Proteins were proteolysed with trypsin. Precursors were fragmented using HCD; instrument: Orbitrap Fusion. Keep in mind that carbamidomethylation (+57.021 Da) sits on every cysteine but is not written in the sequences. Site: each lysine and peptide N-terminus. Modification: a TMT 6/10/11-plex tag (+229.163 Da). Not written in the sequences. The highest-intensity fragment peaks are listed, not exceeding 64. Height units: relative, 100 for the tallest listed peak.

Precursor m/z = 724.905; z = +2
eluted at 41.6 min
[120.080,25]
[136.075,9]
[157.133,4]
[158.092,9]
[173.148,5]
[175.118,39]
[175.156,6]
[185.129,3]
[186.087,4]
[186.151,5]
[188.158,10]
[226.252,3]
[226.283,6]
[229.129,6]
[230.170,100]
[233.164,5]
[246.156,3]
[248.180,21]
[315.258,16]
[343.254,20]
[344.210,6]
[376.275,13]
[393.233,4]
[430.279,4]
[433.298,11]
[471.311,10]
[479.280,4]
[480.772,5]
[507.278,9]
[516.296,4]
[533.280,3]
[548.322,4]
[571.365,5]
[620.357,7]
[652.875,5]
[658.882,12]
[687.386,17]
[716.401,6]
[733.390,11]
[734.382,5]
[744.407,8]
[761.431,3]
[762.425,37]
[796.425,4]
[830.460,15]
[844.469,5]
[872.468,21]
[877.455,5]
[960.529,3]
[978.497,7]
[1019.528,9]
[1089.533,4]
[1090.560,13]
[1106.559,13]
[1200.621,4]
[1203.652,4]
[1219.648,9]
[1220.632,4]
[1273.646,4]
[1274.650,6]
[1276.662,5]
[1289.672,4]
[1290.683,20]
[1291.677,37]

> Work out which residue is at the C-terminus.
Arginine, written R.

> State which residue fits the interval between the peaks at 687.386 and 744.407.
They sit 57.021 apart, and that matches glycine (G) (residue mass 57.021).

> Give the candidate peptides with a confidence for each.
  LQTDGQFALAR, probability 99%

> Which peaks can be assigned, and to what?
mz,ion
120.080,Imm-F
158.092,y1-NH3
175.118,y1
229.129,y2-NH3
230.170,cleaved tag
246.156,y2
315.258,a1
343.254,b1
430.279,y4
471.311,b2
687.386,b4
744.407,b5
762.425,y7
844.469,a6
872.468,b6
877.455,y8
978.497,y9
1019.528,b7
1089.533,y10-NH3
1090.560,b8
1106.559,y10
1203.652,b9

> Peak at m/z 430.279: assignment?
The identity of the m/z 430.279 peak is y4: the last 4 residues (ALAR), charge 1+.